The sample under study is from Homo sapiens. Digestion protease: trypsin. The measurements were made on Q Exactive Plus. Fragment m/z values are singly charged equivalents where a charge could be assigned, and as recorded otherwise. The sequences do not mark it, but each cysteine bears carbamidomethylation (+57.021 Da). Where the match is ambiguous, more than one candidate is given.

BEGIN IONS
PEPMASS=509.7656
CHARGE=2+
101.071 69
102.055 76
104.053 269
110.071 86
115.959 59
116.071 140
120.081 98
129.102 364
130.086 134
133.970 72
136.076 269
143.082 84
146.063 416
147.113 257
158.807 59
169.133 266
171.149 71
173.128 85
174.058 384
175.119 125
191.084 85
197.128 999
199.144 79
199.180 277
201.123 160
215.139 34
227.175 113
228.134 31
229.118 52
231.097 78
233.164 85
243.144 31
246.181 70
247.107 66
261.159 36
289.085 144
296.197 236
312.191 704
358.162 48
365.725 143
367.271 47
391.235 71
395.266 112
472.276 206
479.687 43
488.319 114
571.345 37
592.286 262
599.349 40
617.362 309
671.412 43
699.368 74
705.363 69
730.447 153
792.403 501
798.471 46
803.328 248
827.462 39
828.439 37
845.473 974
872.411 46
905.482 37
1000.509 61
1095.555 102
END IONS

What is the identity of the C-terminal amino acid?
Residue: lysine (K).

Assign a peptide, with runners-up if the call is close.
[Acetyl]-MDLENKVK
Estimated probability: 99%

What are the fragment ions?
147.113 [y1] | 246.181 [y2] | 488.319 [y4] | 617.362 [y5] | 730.447 [y6] | 365.725 [y6(2+)] | 845.473 [y7] | 174.058 [b1] | 289.085 [b2] | 872.411 [b7] | 129.102 [y1-18] | 130.086 [y1-17] | 599.349 [y5-18] | 827.462 [y7-18] | 828.439 [y7-17] | 146.063 [a1] | 358.162 [DLE internal] | 102.055 [imm. E] | 104.053 [imm. M]

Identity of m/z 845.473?
The signal at m/z 845.473 is annotated y7: the last 7 residues (DLENKVK), charge 1+.

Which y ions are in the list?
y1, y2, y4, y5, y6 and y7.

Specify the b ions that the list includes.
b1, b2 and b7.

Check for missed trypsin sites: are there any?
1, namely after K6.